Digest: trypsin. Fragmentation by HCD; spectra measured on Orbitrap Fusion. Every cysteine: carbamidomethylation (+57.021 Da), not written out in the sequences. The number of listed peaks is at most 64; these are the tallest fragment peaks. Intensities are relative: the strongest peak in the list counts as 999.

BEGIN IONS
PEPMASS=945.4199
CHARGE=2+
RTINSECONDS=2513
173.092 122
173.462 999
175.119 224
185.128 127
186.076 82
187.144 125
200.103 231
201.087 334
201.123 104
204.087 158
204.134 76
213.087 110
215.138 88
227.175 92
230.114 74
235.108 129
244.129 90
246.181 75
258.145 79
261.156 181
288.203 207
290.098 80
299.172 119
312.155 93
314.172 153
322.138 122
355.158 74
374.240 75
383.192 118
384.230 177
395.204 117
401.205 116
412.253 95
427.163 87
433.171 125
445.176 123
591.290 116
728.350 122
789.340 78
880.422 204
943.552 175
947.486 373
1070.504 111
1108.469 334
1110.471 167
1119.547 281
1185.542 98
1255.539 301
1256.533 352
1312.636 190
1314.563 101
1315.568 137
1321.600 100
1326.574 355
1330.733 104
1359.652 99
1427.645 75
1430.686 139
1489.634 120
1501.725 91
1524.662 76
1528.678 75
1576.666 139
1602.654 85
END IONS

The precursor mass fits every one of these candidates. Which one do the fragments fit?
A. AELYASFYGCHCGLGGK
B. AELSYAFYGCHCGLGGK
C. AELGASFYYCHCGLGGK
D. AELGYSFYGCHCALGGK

B = AELSYAFYGCHCGLGGK. How many b and y ions match? 10 for A, 13 for B, 8 for C and 6 for D.

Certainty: high, 99%
Assigned peaks:
  204.134 y2
  261.156 y3
  374.240 y4
  591.290 y6
  728.350 y7
  1108.469 y10
  1255.539 y11
  1326.574 y12
  1489.634 y13
  1576.666 y14
  201.087 b2
  314.172 b3
  401.205 b4
  244.129 y3-NH3
  383.192 b4-H2O
  173.092 a2
  322.138 int. SYA
  1256.533 y11 M+1